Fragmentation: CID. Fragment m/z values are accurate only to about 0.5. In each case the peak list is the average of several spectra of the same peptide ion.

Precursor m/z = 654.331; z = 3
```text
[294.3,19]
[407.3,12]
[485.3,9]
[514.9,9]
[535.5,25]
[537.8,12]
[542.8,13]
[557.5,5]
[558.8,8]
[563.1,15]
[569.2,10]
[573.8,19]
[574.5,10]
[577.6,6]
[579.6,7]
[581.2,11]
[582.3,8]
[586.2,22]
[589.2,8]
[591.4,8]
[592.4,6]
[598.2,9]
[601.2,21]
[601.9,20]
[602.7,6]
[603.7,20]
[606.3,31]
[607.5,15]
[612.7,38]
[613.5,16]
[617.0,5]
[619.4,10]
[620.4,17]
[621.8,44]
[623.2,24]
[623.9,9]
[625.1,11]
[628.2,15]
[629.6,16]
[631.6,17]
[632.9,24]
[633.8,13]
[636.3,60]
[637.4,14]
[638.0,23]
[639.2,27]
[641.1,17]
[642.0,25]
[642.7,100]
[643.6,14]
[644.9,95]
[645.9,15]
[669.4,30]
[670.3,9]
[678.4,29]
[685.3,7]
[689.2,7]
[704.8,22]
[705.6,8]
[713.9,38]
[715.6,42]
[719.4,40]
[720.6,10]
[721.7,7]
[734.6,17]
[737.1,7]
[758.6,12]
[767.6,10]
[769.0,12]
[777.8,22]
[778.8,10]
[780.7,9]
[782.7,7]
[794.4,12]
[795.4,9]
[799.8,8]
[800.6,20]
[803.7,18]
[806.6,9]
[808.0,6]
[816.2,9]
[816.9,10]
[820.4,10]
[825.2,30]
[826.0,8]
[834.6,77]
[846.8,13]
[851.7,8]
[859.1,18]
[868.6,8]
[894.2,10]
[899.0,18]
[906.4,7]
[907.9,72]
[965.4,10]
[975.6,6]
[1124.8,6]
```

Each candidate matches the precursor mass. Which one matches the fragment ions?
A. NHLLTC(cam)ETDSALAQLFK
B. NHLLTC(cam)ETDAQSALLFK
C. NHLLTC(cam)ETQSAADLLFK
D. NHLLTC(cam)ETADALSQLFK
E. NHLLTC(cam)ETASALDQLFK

It is A, NHLLTC(cam)ETDSALAQLFK. In terms of matched b and y ions, the counts are 16 for A, 14 for B, 11 for C, 13 for D and 10 for E.

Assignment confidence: 0.99
Assigned peaks: 294.3: y2, 407.3: y3, 606.3: y5, 719.4: y6, 485.3: b8^2+, 542.8: b9^2+, 586.2: b10^2+, 621.8: b11^2+, 678.4: b12^2+, 713.9: b13^2+, 777.8: b14^2+, 834.6: b15^2+, 907.9: b16^2+, 612.7: b11-H2O^2+, 720.6: y6 13C